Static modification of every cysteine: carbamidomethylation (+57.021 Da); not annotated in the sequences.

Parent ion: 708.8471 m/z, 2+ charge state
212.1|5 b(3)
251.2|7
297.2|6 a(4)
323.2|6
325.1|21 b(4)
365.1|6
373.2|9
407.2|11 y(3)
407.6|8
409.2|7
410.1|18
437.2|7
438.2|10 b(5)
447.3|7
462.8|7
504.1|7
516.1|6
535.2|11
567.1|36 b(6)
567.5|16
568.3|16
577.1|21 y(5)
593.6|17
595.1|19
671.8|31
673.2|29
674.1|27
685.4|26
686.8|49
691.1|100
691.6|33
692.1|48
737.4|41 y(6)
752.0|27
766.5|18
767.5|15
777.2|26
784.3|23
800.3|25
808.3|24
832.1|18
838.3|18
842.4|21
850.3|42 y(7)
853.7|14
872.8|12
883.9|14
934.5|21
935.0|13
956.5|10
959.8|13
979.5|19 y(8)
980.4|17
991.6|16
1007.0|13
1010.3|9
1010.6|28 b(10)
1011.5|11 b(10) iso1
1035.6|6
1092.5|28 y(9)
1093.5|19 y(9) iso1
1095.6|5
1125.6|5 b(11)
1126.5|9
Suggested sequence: GGPILEICGLDCL (99%)
Modified residues: only the fixed ones | Formula: C60H101N15O20S2 | Precursor error: +0.5 ppm | Explained intensity: 25% | Bond coverage: 8 of 12

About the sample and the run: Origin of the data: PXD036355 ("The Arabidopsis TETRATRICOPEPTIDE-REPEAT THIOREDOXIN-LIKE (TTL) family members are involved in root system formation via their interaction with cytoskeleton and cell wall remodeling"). Sample origin: Arabidopsis thaliana. Conditions of this sample: material: seedlings (2-week-old); extract: anti-GFP immunoprecipitate. Digestion protease: trypsin. MS used: Orbitrap Fusion. Expect fragment mass errors of up to 0.5 m/z.